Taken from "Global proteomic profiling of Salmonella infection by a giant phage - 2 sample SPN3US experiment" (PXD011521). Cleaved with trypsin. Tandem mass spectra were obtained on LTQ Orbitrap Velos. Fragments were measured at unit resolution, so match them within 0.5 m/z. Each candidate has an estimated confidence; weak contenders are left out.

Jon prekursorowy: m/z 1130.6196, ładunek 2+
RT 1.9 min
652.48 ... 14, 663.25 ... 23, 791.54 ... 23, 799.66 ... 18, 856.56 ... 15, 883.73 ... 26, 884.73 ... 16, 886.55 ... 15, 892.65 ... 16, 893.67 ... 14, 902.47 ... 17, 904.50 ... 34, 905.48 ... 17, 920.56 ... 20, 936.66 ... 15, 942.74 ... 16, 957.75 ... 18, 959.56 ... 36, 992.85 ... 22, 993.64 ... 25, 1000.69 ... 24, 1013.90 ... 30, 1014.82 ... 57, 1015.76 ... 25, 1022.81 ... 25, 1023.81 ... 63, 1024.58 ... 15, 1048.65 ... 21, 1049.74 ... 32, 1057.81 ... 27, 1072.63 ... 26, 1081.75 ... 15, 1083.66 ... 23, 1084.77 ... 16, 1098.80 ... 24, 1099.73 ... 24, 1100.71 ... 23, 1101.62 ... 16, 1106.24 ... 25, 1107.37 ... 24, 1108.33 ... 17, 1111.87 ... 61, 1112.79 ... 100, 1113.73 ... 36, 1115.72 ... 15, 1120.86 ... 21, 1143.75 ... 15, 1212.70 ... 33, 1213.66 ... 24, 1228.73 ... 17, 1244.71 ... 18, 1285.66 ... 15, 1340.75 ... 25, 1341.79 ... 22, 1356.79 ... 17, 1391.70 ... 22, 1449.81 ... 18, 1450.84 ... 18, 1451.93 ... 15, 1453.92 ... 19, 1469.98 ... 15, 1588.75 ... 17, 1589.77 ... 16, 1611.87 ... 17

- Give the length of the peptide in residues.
  Number of residues: 20.

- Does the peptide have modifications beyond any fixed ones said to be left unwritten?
  Modifications to report: none.

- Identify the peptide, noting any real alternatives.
    VDFDSDKLKENLEALLVALK (prob. 0.99)

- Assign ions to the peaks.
  856.56 y8
1083.66 y10
1212.70 y11
1340.75 y12
1453.92 y13
791.54 y14^2+
1023.81 y18^2+
920.56 b8
1048.65 b9
1014.82 y18-H2O^2+
902.47 b8-H2O
1084.77 y10 M+1
1213.66 y11 M+1
1341.79 y12 M+1